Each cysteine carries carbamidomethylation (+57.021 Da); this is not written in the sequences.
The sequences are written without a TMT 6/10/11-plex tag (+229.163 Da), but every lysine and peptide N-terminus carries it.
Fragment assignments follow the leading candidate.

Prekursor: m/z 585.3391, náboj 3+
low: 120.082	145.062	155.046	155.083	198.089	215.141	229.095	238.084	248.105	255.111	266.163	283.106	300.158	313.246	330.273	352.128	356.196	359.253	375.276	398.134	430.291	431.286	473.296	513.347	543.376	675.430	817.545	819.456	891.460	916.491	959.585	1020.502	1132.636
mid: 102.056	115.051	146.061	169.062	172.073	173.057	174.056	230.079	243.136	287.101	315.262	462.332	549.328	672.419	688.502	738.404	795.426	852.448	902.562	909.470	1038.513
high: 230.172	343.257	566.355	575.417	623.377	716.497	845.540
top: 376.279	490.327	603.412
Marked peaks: {"immonium E": 102.056, "internal GG": 115.051, "immonium F": 120.082, "internal GD-28": 145.062, "internal GGG": 172.073, "internal GD": 173.057, "internal LE-28": 215.141, "internal GGD": 230.079, "cleaved tag": 230.172, "internal LE": 243.136, "internal GW(+3.99)": 248.105, "internal GGGD": 287.101, "internal LEG": 300.158, "a1": 315.262, "b1": 343.257, "y1-17": 359.253, "y1": 376.279, "a2": 462.332, "b2": 490.327, "y2-17": 549.328, "y2": 566.355, "a3": 575.417, "b3": 603.412, "y3": 623.377, "a4": 688.502, "b4": 716.497, "y4": 738.404, "y5": 795.426, "a5": 817.545, "b5": 845.540, "y6": 852.448, "y7-18": 891.460, "b6": 902.562, "y7": 909.470, "b7": 959.585, "y8-18": 1020.502, "y8": 1038.513}
Match: LFILEGGGDGW(+3.99)K [high, 90%]
Calculated mass: 1752.9816 Da
Mass error: +7.9 ppm
Intensity explained: 87%
Protein match: Rhodanese domain protein (Dhaf_3866, B8FS94)
Position in protein: 140-151
Protein's organism: Desulfitobacterium hafniense
Stretches of unproven order: none

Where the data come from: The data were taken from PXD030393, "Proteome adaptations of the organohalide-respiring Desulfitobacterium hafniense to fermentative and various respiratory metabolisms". Sample origin: Desulfitobacterium hafniense DCB-2. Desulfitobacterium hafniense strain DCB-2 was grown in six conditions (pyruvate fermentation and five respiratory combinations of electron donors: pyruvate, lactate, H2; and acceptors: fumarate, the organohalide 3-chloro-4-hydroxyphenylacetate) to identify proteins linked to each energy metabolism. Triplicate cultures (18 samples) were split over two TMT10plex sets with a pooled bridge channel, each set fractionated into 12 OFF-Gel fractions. Recorded for this sample: strain: DCB-2; material: cells; extract: OFF-Gel peptide fraction; fraction: 01. Cleavage enzyme: trypsin. Instrument = Orbitrap Fusion Lumos; fragmentation = HCD.